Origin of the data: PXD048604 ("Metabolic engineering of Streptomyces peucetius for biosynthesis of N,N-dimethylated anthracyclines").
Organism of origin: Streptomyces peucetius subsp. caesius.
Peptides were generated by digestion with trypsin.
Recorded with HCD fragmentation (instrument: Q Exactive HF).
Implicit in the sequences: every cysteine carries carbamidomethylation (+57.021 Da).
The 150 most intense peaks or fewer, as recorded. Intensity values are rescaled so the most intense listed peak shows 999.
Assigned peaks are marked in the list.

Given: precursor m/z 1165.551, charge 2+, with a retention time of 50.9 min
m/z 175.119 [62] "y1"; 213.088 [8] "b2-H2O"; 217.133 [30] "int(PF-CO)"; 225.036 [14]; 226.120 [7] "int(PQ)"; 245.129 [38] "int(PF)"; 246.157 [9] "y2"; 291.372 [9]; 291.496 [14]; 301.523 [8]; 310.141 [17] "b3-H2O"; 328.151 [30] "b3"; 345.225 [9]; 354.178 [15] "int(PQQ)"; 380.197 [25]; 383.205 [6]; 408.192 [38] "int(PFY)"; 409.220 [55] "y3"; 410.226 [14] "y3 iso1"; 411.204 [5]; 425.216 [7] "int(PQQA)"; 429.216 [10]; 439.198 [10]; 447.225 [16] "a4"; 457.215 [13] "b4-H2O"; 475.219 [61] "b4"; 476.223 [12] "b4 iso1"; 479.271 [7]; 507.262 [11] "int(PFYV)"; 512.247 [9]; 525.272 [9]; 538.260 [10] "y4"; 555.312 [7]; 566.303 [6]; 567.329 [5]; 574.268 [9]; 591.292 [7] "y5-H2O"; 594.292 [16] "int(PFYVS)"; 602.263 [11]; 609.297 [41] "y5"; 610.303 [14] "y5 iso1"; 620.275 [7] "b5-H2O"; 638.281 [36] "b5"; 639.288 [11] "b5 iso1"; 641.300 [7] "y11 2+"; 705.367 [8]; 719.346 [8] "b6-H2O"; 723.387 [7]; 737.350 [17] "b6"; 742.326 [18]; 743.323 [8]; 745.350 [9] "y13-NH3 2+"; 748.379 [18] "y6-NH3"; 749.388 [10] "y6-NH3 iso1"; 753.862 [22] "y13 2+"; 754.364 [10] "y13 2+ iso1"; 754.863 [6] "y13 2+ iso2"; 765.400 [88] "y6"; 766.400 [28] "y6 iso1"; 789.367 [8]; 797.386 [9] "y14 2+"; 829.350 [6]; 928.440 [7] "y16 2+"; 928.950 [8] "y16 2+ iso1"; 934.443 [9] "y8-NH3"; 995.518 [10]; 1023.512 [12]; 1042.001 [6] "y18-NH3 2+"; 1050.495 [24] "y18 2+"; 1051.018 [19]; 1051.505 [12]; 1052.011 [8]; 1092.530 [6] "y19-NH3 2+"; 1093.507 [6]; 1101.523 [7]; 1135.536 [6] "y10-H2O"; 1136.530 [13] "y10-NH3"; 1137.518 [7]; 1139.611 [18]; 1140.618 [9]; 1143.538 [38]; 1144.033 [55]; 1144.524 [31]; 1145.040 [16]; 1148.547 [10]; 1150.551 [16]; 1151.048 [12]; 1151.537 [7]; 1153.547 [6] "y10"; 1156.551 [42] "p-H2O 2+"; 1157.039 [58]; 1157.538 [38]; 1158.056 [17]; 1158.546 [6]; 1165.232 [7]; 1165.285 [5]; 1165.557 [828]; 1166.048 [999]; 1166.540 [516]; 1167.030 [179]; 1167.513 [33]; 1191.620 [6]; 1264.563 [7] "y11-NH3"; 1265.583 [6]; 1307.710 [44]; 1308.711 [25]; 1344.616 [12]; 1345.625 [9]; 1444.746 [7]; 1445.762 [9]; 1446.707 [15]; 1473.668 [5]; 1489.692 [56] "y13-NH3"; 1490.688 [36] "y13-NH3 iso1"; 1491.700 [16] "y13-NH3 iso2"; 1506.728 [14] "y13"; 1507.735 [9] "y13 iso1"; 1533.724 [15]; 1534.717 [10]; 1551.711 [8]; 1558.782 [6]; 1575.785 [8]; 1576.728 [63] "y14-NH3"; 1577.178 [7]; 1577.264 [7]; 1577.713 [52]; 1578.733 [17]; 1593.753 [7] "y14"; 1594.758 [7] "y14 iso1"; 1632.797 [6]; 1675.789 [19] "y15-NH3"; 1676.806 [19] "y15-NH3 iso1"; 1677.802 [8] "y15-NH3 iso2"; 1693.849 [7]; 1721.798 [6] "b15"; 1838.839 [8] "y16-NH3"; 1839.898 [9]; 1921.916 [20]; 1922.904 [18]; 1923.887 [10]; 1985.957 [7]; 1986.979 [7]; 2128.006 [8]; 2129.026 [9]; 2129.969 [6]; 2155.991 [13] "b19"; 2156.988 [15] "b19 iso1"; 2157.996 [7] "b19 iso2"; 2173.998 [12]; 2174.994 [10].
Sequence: [+42.0106]-STPFYVSPQQAMADRAEYAR (prob. 99%)
Bonds covered: 14 of 19; Source protein: Proteasome subunit alpha (prcA, A0ABY6I2K3); Species: Streptomyces peucetius; Measured neutral mass: 2329.087 Da; Residues the ladder does not order: S1-T2, P8-Q9, A11-D14